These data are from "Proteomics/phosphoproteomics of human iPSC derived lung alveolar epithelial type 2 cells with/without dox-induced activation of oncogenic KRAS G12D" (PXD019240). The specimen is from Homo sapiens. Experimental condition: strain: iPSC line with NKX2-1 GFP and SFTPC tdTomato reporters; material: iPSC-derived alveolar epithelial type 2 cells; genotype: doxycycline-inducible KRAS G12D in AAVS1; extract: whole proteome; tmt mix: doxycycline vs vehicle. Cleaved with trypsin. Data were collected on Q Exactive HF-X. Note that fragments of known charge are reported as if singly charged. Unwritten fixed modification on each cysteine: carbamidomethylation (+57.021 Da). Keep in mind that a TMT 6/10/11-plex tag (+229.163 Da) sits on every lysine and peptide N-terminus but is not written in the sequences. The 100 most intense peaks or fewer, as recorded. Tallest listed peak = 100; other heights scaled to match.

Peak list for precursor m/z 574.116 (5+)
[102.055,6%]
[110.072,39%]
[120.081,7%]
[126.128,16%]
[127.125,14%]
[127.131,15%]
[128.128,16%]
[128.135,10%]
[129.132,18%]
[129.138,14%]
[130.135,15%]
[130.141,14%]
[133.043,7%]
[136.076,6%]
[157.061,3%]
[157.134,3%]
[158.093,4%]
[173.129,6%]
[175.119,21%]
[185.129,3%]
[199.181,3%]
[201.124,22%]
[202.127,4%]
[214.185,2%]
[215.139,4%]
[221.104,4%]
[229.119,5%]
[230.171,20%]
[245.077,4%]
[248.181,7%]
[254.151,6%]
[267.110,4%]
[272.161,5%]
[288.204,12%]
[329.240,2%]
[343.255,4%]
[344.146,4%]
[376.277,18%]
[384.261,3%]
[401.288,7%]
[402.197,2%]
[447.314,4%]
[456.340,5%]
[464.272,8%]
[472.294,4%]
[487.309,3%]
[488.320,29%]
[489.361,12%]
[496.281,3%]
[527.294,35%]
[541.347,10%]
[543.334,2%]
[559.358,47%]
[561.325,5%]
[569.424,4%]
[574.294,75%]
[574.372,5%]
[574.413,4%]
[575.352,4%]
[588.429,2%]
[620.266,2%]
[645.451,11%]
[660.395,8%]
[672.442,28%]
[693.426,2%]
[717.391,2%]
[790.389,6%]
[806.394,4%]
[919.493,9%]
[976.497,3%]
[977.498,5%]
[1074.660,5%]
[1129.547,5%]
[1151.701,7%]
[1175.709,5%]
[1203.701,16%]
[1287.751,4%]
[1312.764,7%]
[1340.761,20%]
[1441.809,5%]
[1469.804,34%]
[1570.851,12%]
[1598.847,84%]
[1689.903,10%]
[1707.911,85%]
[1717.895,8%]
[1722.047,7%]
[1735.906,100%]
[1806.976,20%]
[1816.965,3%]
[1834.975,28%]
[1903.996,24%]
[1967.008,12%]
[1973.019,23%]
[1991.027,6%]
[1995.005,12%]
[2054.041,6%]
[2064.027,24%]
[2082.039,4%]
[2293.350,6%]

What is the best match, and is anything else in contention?
1) VGTTEKEHEEHVCSILASLLR (99%)

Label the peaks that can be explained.
102.055 [Imm-E], 110.072 [Imm-H], 126.128 [reporter ion], 127.125 [reporter ion], 127.131 [reporter ion], 128.128 [reporter ion], 128.135 [reporter ion], 129.132 [reporter ion], 129.138 [reporter ion], 130.135 [reporter ion], 130.141 [reporter ion], 133.043 [Imm-C(cam)], 157.134 [LA-CO internal], 158.093 [y1-NH3], 173.129 [SI-CO internal], 175.119 [y1], 185.129 [LA internal], 201.124 [SI internal], 202.127 [SI internal 13C], 230.171 [tag ion], 254.151 [LAS-H2O internal], 267.110 [EH internal], 272.161 [LAS internal], 288.204 [y2], 329.240 [b1], 384.261 [y3-NH3], 401.288 [y3], 487.309 [b3], 488.320 [y4], 541.347 [y5-H2O], 559.358 [y5], 672.442 [y6], 717.391 [p^4+], 1074.660 [b6], 1175.709 [a7], 1203.701 [b7], 1312.764 [a8], 1340.761 [b8], 1441.809 [a9], 1469.804 [b9], 1570.851 [a10], 1598.847 [b10], 1707.911 [a11], 1717.895 [b11-H2O], 1735.906 [b11], 1806.976 [a12], 1816.965 [b12-H2O], 1834.975 [b12], 1967.008 [a13], 1995.005 [b13], 2054.041 [a14], 2064.027 [b14-H2O], 2082.039 [b14]